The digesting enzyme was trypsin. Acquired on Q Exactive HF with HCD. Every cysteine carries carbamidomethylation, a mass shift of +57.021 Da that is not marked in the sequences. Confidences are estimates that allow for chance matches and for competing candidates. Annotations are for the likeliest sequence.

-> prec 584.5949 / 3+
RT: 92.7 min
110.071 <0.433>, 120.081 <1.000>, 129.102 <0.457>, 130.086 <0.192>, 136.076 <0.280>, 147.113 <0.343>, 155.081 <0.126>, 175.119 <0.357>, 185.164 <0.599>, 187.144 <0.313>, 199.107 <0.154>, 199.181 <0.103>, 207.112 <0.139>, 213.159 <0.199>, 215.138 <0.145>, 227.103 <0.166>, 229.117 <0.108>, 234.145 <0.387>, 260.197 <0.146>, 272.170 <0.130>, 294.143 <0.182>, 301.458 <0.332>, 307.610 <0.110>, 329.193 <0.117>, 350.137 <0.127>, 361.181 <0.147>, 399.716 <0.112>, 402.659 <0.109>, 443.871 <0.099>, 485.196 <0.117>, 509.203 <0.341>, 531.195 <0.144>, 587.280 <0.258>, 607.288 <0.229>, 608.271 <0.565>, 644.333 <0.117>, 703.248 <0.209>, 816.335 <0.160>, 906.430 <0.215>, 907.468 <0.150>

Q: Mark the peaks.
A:
  147.113 y1 +K
  234.145 y2 +S
  509.203 y4 +CN[+0.9840]
  608.271 y5 +V
  361.181 y6(2+) +I
  703.248 b6
  816.335 b7 +I
  129.102 y1-H2O
  130.086 y1-NH3
  185.164 internal IV-CO
  187.144 internal TI-CO
  213.159 internal IV
  215.138 internal TI
  229.117 internal DI
  110.071 Imm-H
  120.081 Imm-F

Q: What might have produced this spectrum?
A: FDMHGDINTIVCN[+0.9840]SK
ID confidence: 0.99
Other possibilities: n/a

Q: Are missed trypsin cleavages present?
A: Count: 0.

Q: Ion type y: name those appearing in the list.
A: y1, y2, y4, y5 and y6.

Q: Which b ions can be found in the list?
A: b6 and b7.

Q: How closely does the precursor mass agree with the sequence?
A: The error is -1.5 ppm relative to the theoretical m/z of 584.5958.